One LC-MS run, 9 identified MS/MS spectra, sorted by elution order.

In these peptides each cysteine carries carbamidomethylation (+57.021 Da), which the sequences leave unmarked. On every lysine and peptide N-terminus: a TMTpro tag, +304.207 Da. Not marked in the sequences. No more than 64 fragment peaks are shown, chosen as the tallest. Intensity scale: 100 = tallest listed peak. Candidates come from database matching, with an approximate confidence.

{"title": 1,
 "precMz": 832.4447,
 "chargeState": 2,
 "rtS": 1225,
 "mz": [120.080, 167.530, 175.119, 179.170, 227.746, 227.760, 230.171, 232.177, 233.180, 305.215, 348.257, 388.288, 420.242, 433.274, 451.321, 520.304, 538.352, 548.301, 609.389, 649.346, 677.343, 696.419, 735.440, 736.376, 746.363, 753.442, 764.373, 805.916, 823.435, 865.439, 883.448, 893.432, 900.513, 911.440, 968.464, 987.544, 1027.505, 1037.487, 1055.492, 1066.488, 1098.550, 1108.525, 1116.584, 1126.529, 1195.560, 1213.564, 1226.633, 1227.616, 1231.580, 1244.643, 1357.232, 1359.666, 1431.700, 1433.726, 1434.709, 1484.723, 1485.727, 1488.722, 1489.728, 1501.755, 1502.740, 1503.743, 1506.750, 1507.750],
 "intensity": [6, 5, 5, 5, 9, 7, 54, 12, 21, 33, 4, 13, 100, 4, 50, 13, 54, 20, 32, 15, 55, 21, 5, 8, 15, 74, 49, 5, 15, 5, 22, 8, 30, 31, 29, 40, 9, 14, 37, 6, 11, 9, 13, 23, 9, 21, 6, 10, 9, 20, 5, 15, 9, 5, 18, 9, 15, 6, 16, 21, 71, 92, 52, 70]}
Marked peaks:
451.32 → y1 +K
538.35 → y2 +S
609.39 → y3 +A
696.42 → y4 +S
753.44 → y5 +G
900.51 → y6 +F
987.54 → y7 +S
1116.58 → y8 +E
1244.64 → y9 +Q
420.24 → b1 +D
548.30 → b2 +Q
677.34 → b3 +E
764.37 → b4 +S
911.44 → b5 +F
968.46 → b6 +G
1055.49 → b7 +S
1126.53 → b8 +A
1213.56 → b9 +S
1226.63 → y9-18
1227.62 → y9-17
746.36 → b4-18
893.43 → b5-18
1037.49 → b7-18
1108.53 → b8-18
1195.56 → b9-18
520.30 → a2
649.35 → a3
736.38 → a4
883.45 → a5
1027.51 → a7
823.44 → precursor-18^2
120.08 → Imm-F
305.22 → intact tag
Peptide candidates:
1) DQESFGSASK, 99%
Mods: only the fixed ones
Formula: C59[13C]14H116N14[15N]4O25
Intensity explained: 60%
Source protein: Intersectin-2 (ITSN2, Q9NZM3)
Residues: 1038-1047

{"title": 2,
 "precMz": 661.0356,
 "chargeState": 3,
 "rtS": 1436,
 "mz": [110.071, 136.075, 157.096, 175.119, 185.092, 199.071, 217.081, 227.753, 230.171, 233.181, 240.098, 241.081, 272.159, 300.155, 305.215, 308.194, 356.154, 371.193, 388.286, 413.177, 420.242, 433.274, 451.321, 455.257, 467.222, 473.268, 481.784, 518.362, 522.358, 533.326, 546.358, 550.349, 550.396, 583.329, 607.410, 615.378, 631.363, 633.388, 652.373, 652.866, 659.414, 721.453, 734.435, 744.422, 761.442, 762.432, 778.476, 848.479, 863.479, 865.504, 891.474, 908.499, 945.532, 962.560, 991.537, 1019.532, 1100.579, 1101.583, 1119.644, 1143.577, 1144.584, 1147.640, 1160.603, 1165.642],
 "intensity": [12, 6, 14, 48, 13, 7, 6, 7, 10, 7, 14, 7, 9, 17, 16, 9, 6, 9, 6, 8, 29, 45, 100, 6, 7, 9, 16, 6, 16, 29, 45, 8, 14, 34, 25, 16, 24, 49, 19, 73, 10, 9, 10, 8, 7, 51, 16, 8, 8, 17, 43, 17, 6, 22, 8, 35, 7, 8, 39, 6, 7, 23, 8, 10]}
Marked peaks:
451.32 → y1 +K
607.41 → y3 +GV
721.45 → y4 +N
778.48 → y5 +G
865.50 → y6 +S
962.56 → y7 +P
481.78 → y7^2
433.27 → b1 +Q
546.36 → b2 +L
633.39 → b3 +S
762.43 → b4 +E
891.47 → b5 +E
1019.53 → b6 +Q
761.44 → y5-17
848.48 → y6-17
945.53 → y7-17
473.27 → y7-17^2
615.38 → b3-18
744.42 → b4-18
518.36 → a2
734.44 → a4
863.48 → a5
991.54 → a6
157.10 → int. GV
185.09 → int. PS
199.07 → int. SE-18
217.08 → int. SE
356.15 → int. PSGN
413.18 → int. PSGNG
305.22 → intact tag
Peptide candidates:
1) QLSEEQPSGNGVK, 99%
Mods: only the fixed ones
Formula: C72[13C]14H143N19[15N]4O29
Intensity explained: 53%
Source protein: mRNA (2'-O-methyladenosine-N(6)-)-methyltransferase (PCIF1, Q9H4Z3)
Residues: 114-126

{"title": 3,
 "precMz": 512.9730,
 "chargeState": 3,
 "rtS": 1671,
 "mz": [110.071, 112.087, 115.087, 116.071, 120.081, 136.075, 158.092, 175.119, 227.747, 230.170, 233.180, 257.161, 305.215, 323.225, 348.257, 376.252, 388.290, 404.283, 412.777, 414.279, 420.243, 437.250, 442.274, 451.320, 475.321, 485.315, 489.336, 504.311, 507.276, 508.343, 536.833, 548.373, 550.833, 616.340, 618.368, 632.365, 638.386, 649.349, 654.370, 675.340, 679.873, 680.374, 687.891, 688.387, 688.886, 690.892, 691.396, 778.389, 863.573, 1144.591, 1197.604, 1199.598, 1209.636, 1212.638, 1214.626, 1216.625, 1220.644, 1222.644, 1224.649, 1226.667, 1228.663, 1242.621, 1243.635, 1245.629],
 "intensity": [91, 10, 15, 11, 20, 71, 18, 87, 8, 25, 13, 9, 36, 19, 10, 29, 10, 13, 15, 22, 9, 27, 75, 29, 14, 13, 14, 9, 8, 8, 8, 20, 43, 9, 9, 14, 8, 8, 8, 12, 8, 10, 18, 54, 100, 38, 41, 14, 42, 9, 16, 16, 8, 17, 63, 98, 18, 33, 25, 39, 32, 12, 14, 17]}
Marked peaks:
175.12 → y1 +R
437.25 → y3 +YV
412.78 → b2^2 +SK
550.83 → b4^2 +FE
632.37 → b5^2 +Y
158.09 → y1-17
257.16 → y2-17
112.09 → Imm-R-17
120.08 → Imm-F
136.08 → Imm-Y
305.22 → intact tag
Peptide candidates:
1) SKFEYVR, 90%
Mods: only the fixed ones
Formula: C59[13C]14H115N13[15N]4O18
Intensity explained: 22%
Source protein: Probable tRNA(His) guanylyltransferase (THG1L, Q9NWX6)
Residues: 33-39

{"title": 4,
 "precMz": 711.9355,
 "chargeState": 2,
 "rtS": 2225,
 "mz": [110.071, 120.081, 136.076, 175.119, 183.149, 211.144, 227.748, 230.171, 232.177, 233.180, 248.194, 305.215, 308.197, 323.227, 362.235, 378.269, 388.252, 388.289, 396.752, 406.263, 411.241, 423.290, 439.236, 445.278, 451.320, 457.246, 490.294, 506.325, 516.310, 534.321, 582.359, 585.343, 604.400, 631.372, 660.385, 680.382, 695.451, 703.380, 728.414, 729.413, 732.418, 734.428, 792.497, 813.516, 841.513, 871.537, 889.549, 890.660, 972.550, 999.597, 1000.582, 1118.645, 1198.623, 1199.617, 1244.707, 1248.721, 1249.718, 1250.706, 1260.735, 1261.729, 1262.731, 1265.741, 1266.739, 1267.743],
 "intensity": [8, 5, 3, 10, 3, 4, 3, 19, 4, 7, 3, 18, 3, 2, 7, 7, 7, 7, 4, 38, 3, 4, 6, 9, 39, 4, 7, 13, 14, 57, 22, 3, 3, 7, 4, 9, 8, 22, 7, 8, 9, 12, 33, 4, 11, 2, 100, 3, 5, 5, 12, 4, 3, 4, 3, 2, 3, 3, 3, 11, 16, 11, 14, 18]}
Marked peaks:
451.32 → y1 +K
582.36 → y2 +M
695.45 → y3 +L
792.50 → y4 +P
396.75 → y4^2
889.55 → y5 +P
445.28 → y5^2
406.26 → b1 +T
534.32 → b2 +Q
631.37 → b3 +P
841.51 → b5 +PL
972.55 → b6 +M
1000.58 → y6-17
516.31 → b2-18
378.27 → a1
506.33 → a2
813.52 → a5
183.15 → int. PL-28
211.14 → int. PL
308.20 → int. PPL
439.24 → int. PPLM
305.22 → intact tag
Peptide candidates:
1) TQPPLMK, 99%
Mods: only the fixed ones
Formula: C52[13C]14H113N11[15N]4O16S
Intensity explained: 59%
Source protein: Actin-related protein 10 (ACTR10, Q9NZ32)
Residues: 404-410

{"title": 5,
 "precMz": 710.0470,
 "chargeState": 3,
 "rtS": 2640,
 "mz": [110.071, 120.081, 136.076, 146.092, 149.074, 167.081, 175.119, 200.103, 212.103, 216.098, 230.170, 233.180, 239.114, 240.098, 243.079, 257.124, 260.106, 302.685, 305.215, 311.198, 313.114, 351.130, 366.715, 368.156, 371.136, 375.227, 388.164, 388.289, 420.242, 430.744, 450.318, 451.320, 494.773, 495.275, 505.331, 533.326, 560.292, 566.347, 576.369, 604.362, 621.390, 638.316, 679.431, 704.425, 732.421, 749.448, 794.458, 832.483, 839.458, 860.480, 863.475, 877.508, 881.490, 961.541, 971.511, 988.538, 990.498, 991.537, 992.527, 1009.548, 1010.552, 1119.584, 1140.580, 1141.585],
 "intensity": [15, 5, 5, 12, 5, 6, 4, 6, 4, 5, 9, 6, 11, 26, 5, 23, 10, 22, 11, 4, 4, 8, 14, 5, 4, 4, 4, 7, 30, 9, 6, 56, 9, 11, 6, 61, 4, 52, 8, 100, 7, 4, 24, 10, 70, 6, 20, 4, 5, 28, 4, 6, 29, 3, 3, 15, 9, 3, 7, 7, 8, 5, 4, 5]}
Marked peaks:
451.32 → y1 +K
566.35 → y2 +D
679.43 → y3 +L
794.46 → y4 +D
881.49 → y5 +S
1009.55 → y6 +Q
1140.58 → y7 +M
420.24 → b1 +D
533.33 → b2 +L
604.36 → b3 +A
732.42 → b4 +Q
860.48 → b5 +Q
988.54 → b6 +Q
1119.58 → b7 +M
863.48 → y5-18
991.54 → y6-18
992.53 → y6-17
971.51 → b6-17
505.33 → a2
576.37 → a3
704.43 → a4
832.48 → a5
200.10 → int. AQ
216.10 → int. QS
257.12 → int. QQ
260.11 → int. QM
388.16 → int. QQM
305.22 → intact tag
1010.55 → y6 isotope
1141.59 → y7 isotope
Peptide candidates:
1) DLAQQQMQSDLDK, 99%
Mods: only the fixed ones
Formula: C77[13C]14H152N20[15N]4O31S
Intensity explained: 70%
Source protein: Rootletin (CROCC, Q5TZA2)
Residues: 380-392

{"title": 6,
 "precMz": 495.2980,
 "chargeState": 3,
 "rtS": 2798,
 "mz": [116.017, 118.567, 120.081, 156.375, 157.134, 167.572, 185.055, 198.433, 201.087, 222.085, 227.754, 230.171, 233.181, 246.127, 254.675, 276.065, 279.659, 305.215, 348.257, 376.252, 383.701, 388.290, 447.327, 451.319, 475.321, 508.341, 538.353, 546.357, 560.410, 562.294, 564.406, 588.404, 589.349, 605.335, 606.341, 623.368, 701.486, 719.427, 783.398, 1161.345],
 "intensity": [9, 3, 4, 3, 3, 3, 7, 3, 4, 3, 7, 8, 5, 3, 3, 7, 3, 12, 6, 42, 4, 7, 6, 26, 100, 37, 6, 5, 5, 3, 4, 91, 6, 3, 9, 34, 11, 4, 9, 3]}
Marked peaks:
451.32 → y1 +K
508.34 → y2 +G
254.68 → y2^2
623.37 → y3 +D
783.40 → y4 +C
376.25 → b1 +A
475.32 → b2 +V
588.40 → b3 +L
701.49 → b4 +L
606.34 → y3-17
348.26 → a1
447.33 → a2
560.41 → a3
276.07 → int. CD
305.22 → intact tag
Peptide candidates:
1) AVLLCDGK, 99%
Mods: only the fixed ones
Formula: C53[13C]14H116N12[15N]4O18S
Intensity explained: 78%
Source protein: WD repeat and coiled-coil-containing protein (WDCP, Q9H6R7)
Residues: 619-626

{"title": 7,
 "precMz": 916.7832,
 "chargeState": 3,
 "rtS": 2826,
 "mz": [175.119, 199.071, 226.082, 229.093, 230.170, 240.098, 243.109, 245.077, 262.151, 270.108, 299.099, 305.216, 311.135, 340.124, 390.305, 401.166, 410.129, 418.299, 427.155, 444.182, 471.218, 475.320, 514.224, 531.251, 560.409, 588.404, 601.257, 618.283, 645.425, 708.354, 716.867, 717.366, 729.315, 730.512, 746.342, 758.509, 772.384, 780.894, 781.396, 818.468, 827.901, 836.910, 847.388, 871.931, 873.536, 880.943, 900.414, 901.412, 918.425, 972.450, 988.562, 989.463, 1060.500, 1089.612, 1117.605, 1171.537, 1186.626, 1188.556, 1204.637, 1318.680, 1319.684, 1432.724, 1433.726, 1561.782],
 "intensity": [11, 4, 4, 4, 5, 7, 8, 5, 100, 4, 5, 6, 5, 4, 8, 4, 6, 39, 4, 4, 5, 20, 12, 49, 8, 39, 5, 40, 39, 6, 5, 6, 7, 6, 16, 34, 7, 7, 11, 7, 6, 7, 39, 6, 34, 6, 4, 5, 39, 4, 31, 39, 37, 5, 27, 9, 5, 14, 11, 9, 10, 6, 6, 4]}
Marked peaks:
175.12 → y1 +R
262.15 → y2 +S
531.25 → y5 +PGD
618.28 → y6 +S
746.34 → y7 +Q
847.39 → y8 +T
918.43 → y9 +A
989.46 → y10 +A
1060.50 → y11 +A
1188.56 → y12 +Q
418.30 → b1 +L
475.32 → b2 +G
588.40 → b3 +L
645.43 → b4 +G
758.51 → b5 +L
873.54 → b6 +D
988.56 → b7 +D
1117.61 → b8 +E
1204.64 → b9 +S
1318.68 → b10 +N
1432.72 → b11 +N
514.22 → y5-17
601.26 → y6-17
729.32 → y7-17
900.41 → y9-18
1171.54 → y12-17
1186.63 → b9-18
390.31 → a1
560.41 → a3
730.51 → a5
1089.61 → a8
229.09 → int. NN
243.11 → int. NQ
245.08 → int. DE
270.11 → int. PGD
401.17 → int. GLDD
444.18 → int. SNNQ
305.22 → intact tag
901.41 → y9-18 isotope
1319.68 → b10 isotope
1433.73 → b11 isotope
Peptide candidates:
1) LGLGLDDESNNQQAAATQSPGDSR, 99%
Mods: only the fixed ones
Formula: C105[13C]7H183N33[15N]2O45
Intensity explained: 86%
Source protein: Histone acetyltransferase p300 (EP300, Q09472)
Residues: 1708-1731

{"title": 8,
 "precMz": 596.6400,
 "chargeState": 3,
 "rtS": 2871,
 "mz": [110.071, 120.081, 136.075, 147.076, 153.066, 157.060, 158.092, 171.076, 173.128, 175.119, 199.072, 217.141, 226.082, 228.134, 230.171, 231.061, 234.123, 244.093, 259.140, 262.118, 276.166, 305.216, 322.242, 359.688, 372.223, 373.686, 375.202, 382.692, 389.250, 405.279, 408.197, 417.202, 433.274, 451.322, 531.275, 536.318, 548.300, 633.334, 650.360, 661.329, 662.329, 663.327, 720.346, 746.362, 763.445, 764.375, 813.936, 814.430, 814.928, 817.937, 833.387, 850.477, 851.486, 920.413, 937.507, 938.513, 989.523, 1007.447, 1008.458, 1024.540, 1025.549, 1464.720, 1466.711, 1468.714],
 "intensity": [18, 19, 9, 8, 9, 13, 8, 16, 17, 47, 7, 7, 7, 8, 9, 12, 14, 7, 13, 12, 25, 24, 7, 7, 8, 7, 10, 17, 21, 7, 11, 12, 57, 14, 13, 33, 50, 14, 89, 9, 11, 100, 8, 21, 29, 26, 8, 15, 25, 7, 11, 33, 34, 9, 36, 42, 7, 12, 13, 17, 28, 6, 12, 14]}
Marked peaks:
175.12 → y1 +R
276.17 → y2 +T
389.25 → y3 +L
536.32 → y4 +F
650.36 → y5 +N
763.45 → y6 +I
850.48 → y7 +S
937.51 → y8 +S
1024.54 → y9 +S
433.27 → b1 +Q
548.30 → b2 +D
663.33 → b3 +D
764.38 → b4 +T
158.09 → y1-17
259.14 → y2-17
372.22 → y3-17
633.33 → y5-17
531.28 → b2-17
746.36 → b4-18
405.28 → a1
228.13 → int. IN
231.06 → int. DD
234.12 → int. NF-28
262.12 → int. NF
375.20 → int. INF
120.08 → Imm-F
305.22 → intact tag
851.49 → y7 isotope
938.51 → y8 isotope
Peptide candidates:
1) QDDTSSSINFLTR, 99%
Mods: only the fixed ones
Formula: C69[13C]7H123N19[15N]2O28
Intensity explained: 68%
Source protein: DNA polymerase beta (POLB, P06746)
Residues: 90-102

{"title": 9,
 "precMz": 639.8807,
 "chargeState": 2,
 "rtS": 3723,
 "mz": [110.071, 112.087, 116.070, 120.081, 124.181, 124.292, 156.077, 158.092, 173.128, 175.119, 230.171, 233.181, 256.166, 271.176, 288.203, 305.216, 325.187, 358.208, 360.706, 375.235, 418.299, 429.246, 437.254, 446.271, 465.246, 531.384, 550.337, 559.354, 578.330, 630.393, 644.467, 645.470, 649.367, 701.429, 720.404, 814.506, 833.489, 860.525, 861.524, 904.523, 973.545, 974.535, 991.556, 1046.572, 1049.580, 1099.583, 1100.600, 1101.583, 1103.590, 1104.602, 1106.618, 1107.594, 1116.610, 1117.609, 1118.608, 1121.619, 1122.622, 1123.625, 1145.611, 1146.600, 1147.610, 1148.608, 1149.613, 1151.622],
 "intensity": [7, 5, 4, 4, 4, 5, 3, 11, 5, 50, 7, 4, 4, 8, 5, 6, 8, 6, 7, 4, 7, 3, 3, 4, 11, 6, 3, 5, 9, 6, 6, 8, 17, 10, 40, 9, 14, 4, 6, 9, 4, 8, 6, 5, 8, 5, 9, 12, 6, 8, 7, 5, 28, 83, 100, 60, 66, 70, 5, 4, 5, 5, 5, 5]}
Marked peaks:
175.12 → y1 +R
288.20 → y2 +L
375.24 → y3 +S
446.27 → y4 +A
559.35 → y5 +L
630.39 → y6 +A
701.43 → y7 +A
814.51 → y8 +L
465.25 → b1 +C
578.33 → b2 +L
649.37 → b3 +A
720.40 → b4 +A
833.49 → b5 +L
904.52 → b6 +A
991.56 → b7 +S
158.09 → y1-17
271.18 → y2-17
358.21 → y3-17
429.25 → y4-17
973.55 → b7-18
437.25 → a1
550.34 → a2
256.17 → int. LAA
112.09 → Imm-R-17
305.22 → intact tag
Peptide candidates:
1) CLAALASLR, 99%
Mods: only the fixed ones
Formula: C49[13C]7H100N14[15N]2O15S
Intensity explained: 30%
Source protein: Interleukin enhancer-binding factor 3 (ILF3, Q12906)
Residues: 203-211

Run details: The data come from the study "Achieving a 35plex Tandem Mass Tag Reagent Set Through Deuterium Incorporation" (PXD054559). Sample origin: Homo sapiens. Experimental condition: material: cells. Protease for the digest: trypsin. MS2 fragmentation method: HCD.